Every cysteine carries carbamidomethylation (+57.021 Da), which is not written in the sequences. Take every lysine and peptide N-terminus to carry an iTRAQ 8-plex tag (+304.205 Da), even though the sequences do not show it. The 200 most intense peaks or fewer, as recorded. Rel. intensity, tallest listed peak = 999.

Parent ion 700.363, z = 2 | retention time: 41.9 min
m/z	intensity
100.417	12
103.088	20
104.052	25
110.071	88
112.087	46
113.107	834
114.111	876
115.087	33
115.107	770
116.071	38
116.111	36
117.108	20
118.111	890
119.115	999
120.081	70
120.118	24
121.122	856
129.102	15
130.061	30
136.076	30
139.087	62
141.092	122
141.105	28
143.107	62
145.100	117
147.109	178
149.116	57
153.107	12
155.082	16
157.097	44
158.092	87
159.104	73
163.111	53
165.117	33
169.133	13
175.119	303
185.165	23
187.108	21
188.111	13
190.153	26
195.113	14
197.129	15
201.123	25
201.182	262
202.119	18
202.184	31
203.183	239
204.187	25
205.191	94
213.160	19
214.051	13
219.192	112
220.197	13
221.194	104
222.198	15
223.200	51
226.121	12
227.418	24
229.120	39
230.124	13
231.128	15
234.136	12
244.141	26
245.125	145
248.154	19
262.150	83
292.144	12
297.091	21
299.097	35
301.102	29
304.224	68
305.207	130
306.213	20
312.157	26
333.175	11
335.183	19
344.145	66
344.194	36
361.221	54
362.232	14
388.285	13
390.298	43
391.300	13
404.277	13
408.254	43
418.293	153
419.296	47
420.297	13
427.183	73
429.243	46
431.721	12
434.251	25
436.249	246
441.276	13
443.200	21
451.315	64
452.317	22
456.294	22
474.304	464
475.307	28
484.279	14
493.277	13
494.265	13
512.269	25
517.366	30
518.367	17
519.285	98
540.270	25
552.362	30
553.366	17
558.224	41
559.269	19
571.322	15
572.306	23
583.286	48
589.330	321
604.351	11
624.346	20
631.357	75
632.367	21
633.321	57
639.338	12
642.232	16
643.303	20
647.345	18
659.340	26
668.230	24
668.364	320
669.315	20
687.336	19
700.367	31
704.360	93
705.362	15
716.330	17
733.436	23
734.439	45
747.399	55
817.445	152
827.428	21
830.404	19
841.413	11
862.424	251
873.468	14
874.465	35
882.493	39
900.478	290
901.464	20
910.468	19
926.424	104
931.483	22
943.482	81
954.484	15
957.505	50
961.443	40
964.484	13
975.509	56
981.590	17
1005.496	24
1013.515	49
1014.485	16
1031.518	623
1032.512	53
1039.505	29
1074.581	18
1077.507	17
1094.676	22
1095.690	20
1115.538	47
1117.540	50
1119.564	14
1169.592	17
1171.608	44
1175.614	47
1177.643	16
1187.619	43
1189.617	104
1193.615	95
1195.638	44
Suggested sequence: MM(ox)LDDIVSR (fairly high)
PTMs: oxidation on M2
Molecular formula: C51[13C]7H102N15[15N]O19S2
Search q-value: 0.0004
Identified fragments: 104.052 imm M; 112.087 imm R-NH3; 113.107 reporter ion; 114.111 reporter ion; 115.107 reporter ion; 116.111 reporter ion; 117.108 reporter ion; 118.111 reporter ion; 119.115 reporter ion; 120.118 reporter ion; 121.122 reporter ion; 158.092 y1-NH3; 175.119 y1; 244.141 y2-H2O; 245.125 y2-NH3; 262.150 y2; 344.145 internal-LDD; 344.194 y3-NH3; 361.221 y3; 408.254 a1; 436.249 b1; 456.294 y4-H2O; 474.304 y4; 475.307 y4 isotope; 571.322 y5-H2O; 572.306 y5-NH3; 583.286 b2; 589.330 y5; 668.364 precursor-CH4SO^2+; 687.336 y6-NH3; 700.367 precursor^2+; 704.360 y6; 705.362 y6 isotope; 747.399 b4-CH4SO; 817.445 y7; 862.424 b5-CH4SO; 900.478 y8-CH4SO; 926.424 b5; 964.484 y8; 975.509 b6-CH4SO; 1039.505 b6; 1074.581 b7-CH4SO

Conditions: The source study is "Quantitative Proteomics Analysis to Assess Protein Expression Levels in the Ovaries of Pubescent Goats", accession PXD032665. Organism of origin: Capra hircus. Sample conditions: strain: Anhui white goat; material: ovary; itraq mix: prepubertal and pubertal ovaries. Digestion of the proteins employed trypsin. The spectra were recorded on Q Exactive HF.